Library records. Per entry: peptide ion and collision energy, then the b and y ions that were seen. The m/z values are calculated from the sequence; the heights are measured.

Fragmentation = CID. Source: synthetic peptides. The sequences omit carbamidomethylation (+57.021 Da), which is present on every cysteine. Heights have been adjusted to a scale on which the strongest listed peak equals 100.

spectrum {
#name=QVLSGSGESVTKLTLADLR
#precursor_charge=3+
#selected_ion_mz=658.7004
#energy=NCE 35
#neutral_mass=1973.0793
m/z (Th);intensity;ion
228.134;4;b2
288.203;68;y2
341.218;3;b3
401.245;1;y7(2+)
403.230;8;y3
428.250;1;b4
465.293;4;y8(2+)
474.267;22;y4
515.816;4;y9(2+)
565.351;3;y10(2+)
572.304;1;b6
587.351;23;y5
608.867;16;y11(2+)
629.325;3;b7
643.851;3;b13(2+)
673.388;1;y12(2+)
688.399;25;y6
694.375;1;b14(2+)
701.899;19;y13(2+)
745.415;16;y14(2+)
773.925;58;y15(2+)
801.483;13;y7
817.441;79;y16(2+)
843.949;12;b17(2+)
845.400;3;b9
873.983;100;y17(2+)
923.518;4;y18(2+)
929.578;3;y8
1030.625;1;y9
}

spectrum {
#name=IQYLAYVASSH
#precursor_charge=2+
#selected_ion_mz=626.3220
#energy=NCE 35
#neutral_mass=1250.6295
m/z (Th);intensity;ion
242.150;24;b2
243.109;5;y2
330.141;12;y3
401.178;13;y4
405.213;19;b3
424.219;1;y8(2+)
500.246;13;y5
518.297;13;b4
569.780;11;y10(2+)
589.334;26;b5
663.310;34;y6
734.347;36;y7
752.398;12;b6
847.431;31;y8
851.466;12;b7
922.503;13;b8
1009.535;4;b9
1010.494;100;y9
1096.567;3;b10
}

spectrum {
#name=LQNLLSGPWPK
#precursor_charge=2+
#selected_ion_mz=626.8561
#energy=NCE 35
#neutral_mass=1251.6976
m/z (Th);intensity;ion
242.150;23;b2
244.166;17;y2
356.193;15;b3
430.245;3;y3
469.277;23;b4
506.285;2;y9(2+)
527.298;14;y4
570.314;9;y10(2+)
582.361;28;b5
584.319;58;y5
669.393;16;b6
671.351;83;y6
726.414;5;b7
784.435;67;y7
823.467;3;b8
897.519;19;y8
1009.547;27;b9
1011.562;100;y9
1106.599;2;b10
}

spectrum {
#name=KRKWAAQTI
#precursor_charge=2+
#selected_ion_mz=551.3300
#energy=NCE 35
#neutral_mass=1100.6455
m/z (Th);intensity;ion
233.150;14;y2
285.203;7;b2
361.208;2;y3
371.230;4;b6(2+)
413.298;15;b3
432.245;2;y4
435.259;83;b7(2+)
485.783;100;b8(2+)
487.283;14;y8(2+)
503.282;2;y5
599.378;7;b4
670.415;15;b5
689.362;2;y6
741.452;22;b6
817.457;9;y7
869.510;24;b7
973.558;2;y8
}

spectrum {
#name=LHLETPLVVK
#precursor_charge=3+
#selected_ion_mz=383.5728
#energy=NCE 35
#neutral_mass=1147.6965
m/z (Th);intensity;ion
147.113;5;y1
173.128;3;y3(2+)
246.181;8;y2
247.142;4;b4(2+)
251.150;3;b2
278.197;100;y5(2+)
297.666;30;b5(2+)
328.721;5;y6(2+)
345.250;41;y3
346.192;25;b6(2+)
364.234;6;b3
402.734;23;b7(2+)
449.784;1;y8(2+)
452.269;12;b8(2+)
458.334;20;y4
493.277;13;b4
501.803;4;b9(2+)
555.386;44;y5
594.325;36;b5
656.434;1;y6
691.377;2;b6
804.461;1;b7
}

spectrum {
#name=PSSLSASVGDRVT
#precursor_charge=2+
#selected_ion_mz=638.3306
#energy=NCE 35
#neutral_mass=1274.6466
m/z (Th);intensity;ion
219.134;1;y2
272.124;2;b3
367.196;7;y7(2+)
375.235;5;y3
385.208;5;b4
472.240;7;b5
490.262;7;y4
529.267;46;b11(2+)
543.277;7;b6
546.288;2;y11(2+)
547.283;43;y5
578.801;100;b12(2+)
630.309;3;b7
646.352;12;y6
729.378;5;b8
733.384;27;y7
786.399;3;b9
804.421;19;y8
891.453;39;y9
901.426;4;b10
1004.537;6;y10
1057.527;11;b11
1091.569;5;y11
1156.596;2;b12
}

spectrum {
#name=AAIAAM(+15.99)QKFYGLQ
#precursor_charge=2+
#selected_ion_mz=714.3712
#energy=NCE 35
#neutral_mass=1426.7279
m/z (Th);intensity;ion
256.166;4;b3
260.160;7;y2
317.182;18;y3
327.203;6;b4
398.240;8;b5
474.752;1;b9(2+)
480.245;30;y4
515.755;2;y8(2+)
545.275;9;b6
551.273;2;y9(2+)
556.284;3;b10(2+)
584.795;42;b11(2+)
586.792;21;y10(2+)
627.314;34;y5
641.337;64;b12(2+)
643.334;26;y11(2+)
673.334;17;b7
678.853;1;y12(2+)
755.409;19;y6
801.429;12;b8
883.467;14;y7
948.497;48;b9
1030.503;24;y8
1101.540;20;y9
1111.560;85;b10
1168.582;31;b11
1172.577;13;y10
1281.666;100;b12
}

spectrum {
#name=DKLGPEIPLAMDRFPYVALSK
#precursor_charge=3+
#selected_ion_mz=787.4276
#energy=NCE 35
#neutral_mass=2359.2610
m/z (Th);intensity;ion
244.129;3;b2
340.703;4;y6(2+)
347.229;1;y3
357.213;9;b3
414.235;5;b4
418.266;2;y4
540.814;5;y9(2+)
640.330;1;b6
753.414;4;b7
755.908;1;y13(2+)
777.451;3;y7
804.434;11;y14(2+)
860.976;8;y15(2+)
922.474;1;b16(2+)
924.519;2;y8
925.498;3;y16(2+)
972.008;2;b17(2+)
974.024;44;y17(2+)
1002.535;100;y18(2+)
1007.527;5;b18(2+)
1059.077;66;y19(2+)
1064.069;6;b19(2+)
1080.620;3;y9
1107.585;3;b20(2+)
1280.656;1;b12
1607.861;2;y14
}

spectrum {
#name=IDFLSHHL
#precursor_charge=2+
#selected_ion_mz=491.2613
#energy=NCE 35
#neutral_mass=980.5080
m/z (Th);intensity;ion
229.118;22;b2
269.161;25;y2
376.187;35;b3
377.206;100;y6(2+)
406.220;12;y3
425.714;29;b7(2+)
434.719;73;y7(2+)
576.303;1;b5
606.336;35;y5
713.362;3;b6
753.404;63;y6
850.421;8;b7
868.431;18;y7
}

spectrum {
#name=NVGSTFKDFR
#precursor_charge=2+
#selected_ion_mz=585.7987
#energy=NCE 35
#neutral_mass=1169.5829
m/z (Th);intensity;ion
175.119;2;y1
214.119;2;b2
271.140;1;b3
322.187;97;y2
356.692;3;y5(2+)
358.172;2;b4
437.214;3;y3
450.732;2;y7(2+)
479.243;12;y8(2+)
528.777;5;y9(2+)
565.309;4;y4
606.288;1;b6
712.378;4;y5
734.383;1;b7
813.425;5;y6
849.410;100;b8
900.457;3;y7
957.479;15;y8
996.479;1;b9
}

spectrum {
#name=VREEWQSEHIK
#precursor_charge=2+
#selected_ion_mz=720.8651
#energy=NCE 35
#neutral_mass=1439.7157
m/z (Th);intensity;ion
256.177;1;b2
260.197;3;y2
385.219;1;b3
397.256;8;y3
514.262;9;b4
526.298;1;y4
591.270;100;b9(2+)
593.280;1;y9(2+)
613.330;6;y5
647.812;39;b10(2+)
700.341;5;b5
828.400;8;b6
915.432;4;b7
927.468;7;y7
1044.474;30;b8
1056.511;2;y8
1181.533;15;b9
1185.553;3;y9
1294.617;4;b10
}